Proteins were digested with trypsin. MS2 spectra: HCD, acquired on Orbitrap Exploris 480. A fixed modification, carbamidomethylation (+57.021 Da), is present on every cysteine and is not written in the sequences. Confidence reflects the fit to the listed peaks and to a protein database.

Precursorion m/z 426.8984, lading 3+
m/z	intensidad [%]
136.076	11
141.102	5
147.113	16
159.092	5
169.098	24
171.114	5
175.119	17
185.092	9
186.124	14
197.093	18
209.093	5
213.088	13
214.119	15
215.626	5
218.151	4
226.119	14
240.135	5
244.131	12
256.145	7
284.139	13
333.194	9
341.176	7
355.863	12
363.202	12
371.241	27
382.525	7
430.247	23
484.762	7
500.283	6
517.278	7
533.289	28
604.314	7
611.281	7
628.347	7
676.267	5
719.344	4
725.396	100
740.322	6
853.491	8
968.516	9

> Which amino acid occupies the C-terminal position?
It is arginine (R).

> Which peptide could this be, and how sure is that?
VNPDKPQEPVR [high, 99%]

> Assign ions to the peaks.
175.119: y1, 371.241: y3, 186.124: y3^2+, 500.283: y4, 628.347: y5, 725.396: y6, 363.202: y6^2+, 853.491: y7, 968.516: y8, 484.762: y8^2+, 533.289: y9^2+, 355.863: y9^3+, 214.119: b2, 197.093: b2-NH3, 185.092: internal PD-CO, 213.088: internal PD, 226.119: internal PQ, 244.131: internal DK